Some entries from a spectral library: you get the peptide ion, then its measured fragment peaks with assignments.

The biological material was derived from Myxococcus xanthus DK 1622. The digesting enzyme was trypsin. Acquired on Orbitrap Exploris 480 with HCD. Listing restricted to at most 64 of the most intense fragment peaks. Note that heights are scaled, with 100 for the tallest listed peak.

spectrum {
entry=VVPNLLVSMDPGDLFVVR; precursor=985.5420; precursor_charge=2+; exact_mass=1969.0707
274.187 4 y2
297.191 4
307.178 2
311.170 2 internal-VPN
325.187 60 internal-PNL
326.239 1
341.218 2 internal-NLL
342.213 3
373.257 4 y3
393.252 4
396.258 2
410.278 10
421.246 5
424.256 9 internal-VPNL
438.272 44 internal-PNLL
440.285 2 internal-NLLV
492.319 1
495.329 1 a5
506.299 2 b5-17
509.347 6
520.315 9
523.326 9 b5
525.239 1
537.340 38 internal-PNLLV
606.359 3
607.353 2
608.411 2 a6
619.382 4 b6-17
624.375 7 internal-PNLLVS
633.408 14 y5
636.409 23 b6
638.335 2
656.335 1
705.428 2
707.483 2 a7
718.448 2 b7-17
735.477 7 b7
737.403 2
748.433 1 y6
755.415 2
804.499 1 b8-18
805.468 2
852.427 2
870.438 15
877.481 3
877.969 4 y16-17^2
886.476 38 y16^2
887.458 3
902.510 97 y8
936.510 2
1017.538 30 y9
1148.577 22 y10
1217.586 2 y11-18
1235.611 100 y11
1237.597 3
1316.660 1 y12-18
1334.679 64 y12
1447.766 32 y13
1560.837 8 y14
1597.826 1 b15
1674.904 3 y15
1686.883 1
1771.951 8 y16
1772.924 7
}
Assignment confidence: 0.99

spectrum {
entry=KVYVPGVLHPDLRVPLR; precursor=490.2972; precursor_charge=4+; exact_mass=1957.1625
251.151 4 internal-LH
254.150 7 internal-VPG
263.139 17 internal-VY
303.163 3
345.226 2
350.148 3 internal-HPD
358.143 3
367.232 3 internal-PGVL
368.226 5 y9^3
376.684 5
377.198 4
377.258 100 y6^2
385.256 3 y3
401.987 3
449.732 3
457.945 4 y12^3
462.285 7
463.758 4
483.298 38 y8^2
484.312 5
486.043 7 parent-17^4
486.294 10 parent-17^4 iso1
492.293 3 b13^3
493.297 3
497.292 4 b9^2
504.295 5 internal-PGVLH
521.280 3
523.657 4
543.317 3 y9-17^2
551.828 28 y9^2
551.931 2
574.988 5
594.819 5 b11-17^2
598.665 4
603.336 7 b11^2
603.829 16
605.319 13
608.371 23 y10^2
619.662 3
621.328 3
639.306 8
644.380 6 b6
651.352 4
652.333 2
657.906 6 y11^2
661.884 3
677.356 8
677.872 5
686.418 19 y12^2
716.370 16
726.432 3 b7-17
734.942 61 y13^2
735.109 3
743.448 6 b7
750.322 3
752.383 10
753.367 2
763.456 3
784.477 4 y14^2
835.416 3
856.534 6 b8
863.404 8
866.500 3
978.510 3
}
Assignment confidence: 0.99

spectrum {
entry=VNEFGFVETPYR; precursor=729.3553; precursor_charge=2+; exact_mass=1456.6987
298.140 3
312.158 3 internal-VET-18
315.166 4 a3
326.134 11 b3-17
329.192 3
330.165 3 internal-VET
343.161 39 b3
361.196 3
391.159 9 internal-NEF
418.211 6 y3-17
427.198 4
431.157 4
435.238 20 y3
436.235 3
445.208 11
448.180 3 internal-NEFG
462.231 3
473.204 4 b4-17
476.186 5
490.231 3 b4
494.274 4
502.230 3
519.252 3 y4-17
530.223 3 b5-17
532.738 7
536.283 28 y4
547.253 5 b5
563.294 7
578.223 3
589.284 3
595.250 3
647.316 4 y5-18
649.299 4
665.325 38 y5
671.343 5
677.297 5 b6-17
692.340 4
694.322 4 b6
720.353 3 parent-18^2
720.860 3 parent-18^2 iso1
749.358 24
764.394 49 y6
820.380 16
821.372 7
907.427 17
911.462 26 y7
951.375 11
968.484 100 y8
970.505 3
980.950 4
987.540 8
1008.477 19
1013.540 3
1014.523 6
1036.478 4
1058.580 4
1064.465 16
1115.552 65 y9
1121.560 6
1177.554 5
1226.562 3
1244.596 34 y10
1358.630 6 y11
1369.618 6
}
Assignment confidence: 0.99

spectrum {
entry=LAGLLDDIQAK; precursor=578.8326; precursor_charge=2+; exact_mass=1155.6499
258.144 9
260.198 4
271.139 7
276.156 4
284.197 6 internal-GLL
287.148 17
327.239 35 a4
328.198 5 y3-18
329.181 7 y3-17
329.693 11
343.691 5
344.145 6 internal-LDD
346.209 18 y3
355.235 17 b4
356.072 4
357.177 7 internal-DIQ
377.182 4
379.212 5
397.185 5
401.721 5 y7^2
403.185 9
440.324 5
457.230 4 internal-LLDD
459.294 15 y4
472.208 4
500.305 8
500.790 5
501.322 7
510.270 4
519.296 4
527.284 8
543.248 4
572.361 4
573.290 5
574.319 19 y5
585.292 4
656.336 5
666.369 6
682.315 4
689.346 65 y6
722.870 5
736.330 4
753.363 14
754.380 6
779.418 6
781.421 4
799.466 4
800.471 8
802.431 100 y7
810.419 30
826.432 4
849.413 8
866.436 17
915.513 13 y8
916.529 6
928.531 4
941.461 4
972.537 94 y9
979.519 4
980.512 5
998.480 12
999.503 7
1043.574 32 y10
1054.562 4
}
Assignment confidence: 0.99

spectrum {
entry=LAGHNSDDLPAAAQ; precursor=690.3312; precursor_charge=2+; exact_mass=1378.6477
272.172 46
283.175 4
289.150 11 y3
303.174 5
311.173 14 internal-PAAA
332.143 4
379.205 4 b4
439.192 3
448.214 4
454.199 4
457.242 37 y5
462.211 8 b9^2
489.712 8
493.245 6 b5
496.738 3
501.734 3 b10-18^2
510.742 24 b10^2
511.237 8
525.238 16
532.258 5
538.248 3
546.261 28 b11^2
546.755 8
560.752 7 y11-18^2
567.775 4
575.312 4
581.774 10 b12^2
617.290 3 b13^2
662.312 4
672.312 3
673.321 3
681.317 4 parent-18^2
697.247 3
729.344 3
739.291 5
792.319 5 b8-18
806.384 16
810.342 31 b8
811.334 7
836.374 7
858.940 4
895.427 17 a9
905.431 16
906.408 11 b9-17
907.382 6
923.423 100 b9
949.425 7
978.414 7
994.452 3
1020.469 3 b10
1048.466 4
1049.474 10
1050.448 3
1063.515 4 a11
1073.490 3 b11-18
1090.510 6
1091.516 25 b11
1120.485 4 y11-18
1134.544 7
1144.532 3 b12-18
1145.525 3 b12-17
1162.550 36 b12
1215.552 3
1233.587 27 b13
}
Assignment confidence: 0.99